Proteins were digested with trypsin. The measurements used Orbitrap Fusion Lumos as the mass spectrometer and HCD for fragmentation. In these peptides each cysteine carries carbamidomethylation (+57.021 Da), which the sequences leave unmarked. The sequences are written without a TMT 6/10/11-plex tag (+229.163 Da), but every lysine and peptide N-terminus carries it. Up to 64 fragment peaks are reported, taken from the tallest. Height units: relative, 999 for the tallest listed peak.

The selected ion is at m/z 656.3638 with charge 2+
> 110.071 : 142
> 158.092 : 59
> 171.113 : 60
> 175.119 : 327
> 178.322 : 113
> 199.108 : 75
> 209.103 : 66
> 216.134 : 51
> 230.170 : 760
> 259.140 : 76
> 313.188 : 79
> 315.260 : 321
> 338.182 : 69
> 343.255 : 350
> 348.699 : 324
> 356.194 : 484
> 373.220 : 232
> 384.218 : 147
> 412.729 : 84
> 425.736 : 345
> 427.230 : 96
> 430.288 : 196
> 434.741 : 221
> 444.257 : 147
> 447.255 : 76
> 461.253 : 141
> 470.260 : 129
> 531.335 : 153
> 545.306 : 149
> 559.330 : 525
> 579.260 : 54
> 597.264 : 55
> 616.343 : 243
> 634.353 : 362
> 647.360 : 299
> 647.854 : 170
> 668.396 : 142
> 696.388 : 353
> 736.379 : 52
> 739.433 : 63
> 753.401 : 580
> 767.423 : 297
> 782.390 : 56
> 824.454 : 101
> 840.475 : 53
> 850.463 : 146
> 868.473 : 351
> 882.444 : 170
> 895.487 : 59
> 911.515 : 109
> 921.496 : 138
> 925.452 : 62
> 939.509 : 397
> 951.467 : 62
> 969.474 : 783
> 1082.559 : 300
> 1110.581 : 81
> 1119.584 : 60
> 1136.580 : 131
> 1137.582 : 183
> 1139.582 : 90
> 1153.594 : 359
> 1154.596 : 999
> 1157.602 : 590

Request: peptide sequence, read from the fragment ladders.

Neutral mass 1310.713 Da (precursor m/z 656.3638, 2+).

Take water plus a proton (19.018) as the start and read the y series from the C-terminus:
y1 175.119: +156.101 = R
y3 373.220: +198.101 = tentatively P + T, order unknown
y4 444.257: +71.037 = A
y5 545.306: +101.049 = T
y6 616.343: +71.037 = A
y7 753.401: +137.058 = H
y8 882.444: +129.043 = E
y9 969.474: +87.030 = S
Remainder from the last y ion to MH+: 342.25 = L/I with the terminal +229.16

Series: b; read from: N-terminus; start: a proton (1.007):
b1 343.255: +342.248 = L/I with the terminal +229.16
b2 430.288: +87.033 = S
b3 559.330: +129.042 = E
b4 696.388: +137.058 = H
b5 767.423: +71.035 = A
b6 868.473: +101.050 = T
b7 939.509: +71.036 = A
The whole peptide (MH+ - H2O) lies 354.20 above the last b ion, matching a stretch of undetermined residues

Partial sequence: LSEHATA<198.101>R. Read L as L or I.

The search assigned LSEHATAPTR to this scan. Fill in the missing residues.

- PT: calculated 198.100, observed 198.101
Its calculated mass is 1310.715 Da, and the precursor gives 1310.713.

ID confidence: 0.99
Identified fragments: 969.474 is y9; 230.170 is tag ion; 753.401 is y7; 559.330 is b3; 356.194 is y3-NH3; 939.509 is b7; 696.388 is b4; 868.473 is b6; 343.255 is b1; 425.736 is b6-H2O++; 175.119 is y1; 315.260 is a1; 647.360 is prec-H2O++; 767.423 is b5; 616.343 is y6; 373.220 is y3; 434.741 is b6++; 430.288 is b2; 882.444 is y8; 647.854 is prec-NH3++; 531.335 is a3; 545.306 is y5; 384.218 is b5++; 444.257 is y4; 850.463 is b6-H2O; 110.071 is immonium H; 668.396 is a4; 461.253 is b7-H2O++; 921.496 is b7-H2O; 470.260 is b7++; 911.515 is a7; 427.230 is y4-NH3; 259.140 is y2-NH3; 199.108 is int PT; 209.103 is int HA; 739.433 is a5; 951.467 is y9-H2O; 171.113 is int PT-CO; 158.092 is y1-NH3; 840.475 is a6; 736.379 is y7-NH3